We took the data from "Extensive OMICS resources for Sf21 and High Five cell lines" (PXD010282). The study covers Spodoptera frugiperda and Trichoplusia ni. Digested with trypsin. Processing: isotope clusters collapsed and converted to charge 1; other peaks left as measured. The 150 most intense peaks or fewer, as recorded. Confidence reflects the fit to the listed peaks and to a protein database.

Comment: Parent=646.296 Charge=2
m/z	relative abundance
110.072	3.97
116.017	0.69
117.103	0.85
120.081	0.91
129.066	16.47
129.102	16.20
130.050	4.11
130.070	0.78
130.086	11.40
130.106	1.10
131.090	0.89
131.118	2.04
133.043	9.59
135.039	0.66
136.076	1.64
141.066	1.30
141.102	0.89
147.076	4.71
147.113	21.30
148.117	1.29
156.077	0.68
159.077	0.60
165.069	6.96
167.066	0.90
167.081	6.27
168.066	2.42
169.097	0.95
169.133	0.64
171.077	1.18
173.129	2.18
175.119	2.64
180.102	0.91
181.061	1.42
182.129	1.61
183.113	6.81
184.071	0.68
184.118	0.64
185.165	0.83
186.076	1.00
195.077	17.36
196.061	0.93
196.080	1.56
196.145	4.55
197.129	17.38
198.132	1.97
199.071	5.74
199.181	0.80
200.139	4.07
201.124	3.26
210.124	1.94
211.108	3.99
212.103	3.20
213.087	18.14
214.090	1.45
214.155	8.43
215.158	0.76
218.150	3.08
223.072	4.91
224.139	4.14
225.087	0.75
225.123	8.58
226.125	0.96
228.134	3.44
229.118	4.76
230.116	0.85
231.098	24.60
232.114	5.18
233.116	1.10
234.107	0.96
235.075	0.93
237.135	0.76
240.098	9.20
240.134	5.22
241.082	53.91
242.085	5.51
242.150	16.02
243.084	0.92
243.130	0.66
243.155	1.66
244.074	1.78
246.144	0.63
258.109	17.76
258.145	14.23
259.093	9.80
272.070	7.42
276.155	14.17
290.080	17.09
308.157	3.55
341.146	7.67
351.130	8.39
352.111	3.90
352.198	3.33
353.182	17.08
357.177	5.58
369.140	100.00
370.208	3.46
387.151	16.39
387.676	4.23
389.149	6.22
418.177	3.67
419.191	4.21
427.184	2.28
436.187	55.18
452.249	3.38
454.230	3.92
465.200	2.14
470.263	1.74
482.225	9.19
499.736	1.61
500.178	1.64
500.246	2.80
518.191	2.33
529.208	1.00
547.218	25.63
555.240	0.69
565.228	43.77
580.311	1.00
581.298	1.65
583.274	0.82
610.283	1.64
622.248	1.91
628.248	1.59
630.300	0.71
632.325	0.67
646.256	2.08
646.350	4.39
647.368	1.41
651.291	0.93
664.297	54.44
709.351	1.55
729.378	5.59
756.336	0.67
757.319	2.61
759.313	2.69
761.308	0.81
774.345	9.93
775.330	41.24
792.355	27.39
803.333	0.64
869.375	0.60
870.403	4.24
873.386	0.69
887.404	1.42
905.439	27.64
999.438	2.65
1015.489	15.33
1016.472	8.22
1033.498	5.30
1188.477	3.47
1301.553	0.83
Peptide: EEQLQVEC(+57.02)EK
Match probability: 99%
Calculated mass: 1290.5762 Da
Explained intensity: 71%
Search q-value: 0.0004
Observed mass: 1290.577 Da
Peak assignments: 129.102 [y1-H2O], 130.086 [y1-NH3], 131.090 [y1-NH3 iso1], 133.043 [Imm-C(cam)], 147.113 [y1], 148.117 [y1 iso1], 200.139 [internal-QV-CO], 201.124 [internal-VE-CO], 211.108 [internal-VE-H2O], 214.155 [internal-QL-CO], 215.158 [internal-QL-CO iso1], 228.134 [internal-QV], 229.118 [internal-VE], 231.098 [a2], 240.098 [internal-EQ-H2O], 241.082 [b2-H2O], 242.085 [b2-H2O iso1], 242.150 [internal-QL], 243.155 [internal-QL iso1], 258.109 [internal-EQ], 258.145 [y2-H2O], 259.093 [b2], 272.070 [internal-EC(+57.02)-H2O], 276.155 [y2], 290.080 [internal-EC(+57.02)], 357.177 [internal-QVE], 369.140 [b3-H2O], 370.208 [internal-QLQ], 387.151 [b3], 387.676 [y6-H2O²⁺], 389.149 [internal-VEC(+57.02)], 418.177 [y3-H2O], 436.187 [y3], 470.263 [internal-LQVE], 482.225 [b4-H2O], 518.191 [internal-VEC(+57.02)E], 547.218 [y4-H2O], 565.228 [y4], 610.283 [b5-H2O], 664.297 [y5], 709.351 [b6-H2O], 774.345 [y6-H2O], 775.330 [y6-NH3], 792.355 [y6], 905.439 [y7], 1015.489 [y8-H2O], 1016.472 [y8-NH3], 1033.498 [y8]